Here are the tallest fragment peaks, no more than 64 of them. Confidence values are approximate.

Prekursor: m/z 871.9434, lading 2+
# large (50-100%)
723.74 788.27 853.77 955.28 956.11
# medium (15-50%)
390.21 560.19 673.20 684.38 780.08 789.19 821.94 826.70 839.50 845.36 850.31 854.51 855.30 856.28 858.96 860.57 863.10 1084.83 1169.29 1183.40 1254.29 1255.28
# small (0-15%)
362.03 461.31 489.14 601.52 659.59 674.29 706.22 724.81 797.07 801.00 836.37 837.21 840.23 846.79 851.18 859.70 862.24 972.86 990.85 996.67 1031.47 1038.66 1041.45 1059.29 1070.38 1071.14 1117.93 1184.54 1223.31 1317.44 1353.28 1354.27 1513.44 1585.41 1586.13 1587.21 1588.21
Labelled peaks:
684.38: y5
797.07: y6
955.28: y8
1070.38: y9
1183.40: y10
1254.29: y11
390.21: b1
489.14: b2
560.19: b3
673.20: b4
788.27: b5
845.36: b6
1059.29: b8
1041.45: b8-H2O
362.03: a1
461.31: a2
863.10: precursor-H2O++
674.29: b4 M+1
789.19: b5 M+1
956.11: y8 M+1
1184.54: y10 M+1
1255.28: y11 M+1
Assignment: (+229.16)-C(+57.02)VALDGTIYC(+57.02)VSR 99%
Modifications: a TMT 6/10/11-plex tag on the N-terminus, carbamidomethylation on C1 and carbamidomethylation on C10
Precursor mass error: +1.6 ppm
Neutral mass: 1741.872 Da
Residues the ladder does not order: Y9-R13

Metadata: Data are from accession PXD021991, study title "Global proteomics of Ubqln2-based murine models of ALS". Organisms in this study: Homo sapiens and Mus musculus. The study asks how loss or mutation of the proteasome shuttle UBQLN2, linked to familial ALS/FTD, changes the proteome of mouse neural tissue. This dataset is one TMT10-plex of hippocampus from Ubqln2 knockout and wild-type littermate male mice. It was split into 12 high-pH reversed-phase fractions, each analysed by SPS-MS3. Urea lysis, reduction/alkylation, methanol-chloroform precipitation, LysC/trypsin digestion, TMT10-plex labelling, basic-pH reversed-phase fractionation (12 fractions), nanoLC C18 with SPS-MS3 on an Orbitrap Fusion. Experimental condition: material: hippocampus; tmt channels: Ubqln2 knockout and wild type littermates mixed; method: TMT10-plex SPS-MS3, Orbitrap Fusion; fraction: 8. Proteolysis: trypsin. Fragmentation | CID. Fragments were measured at unit resolution, so match them within 0.5 m/z.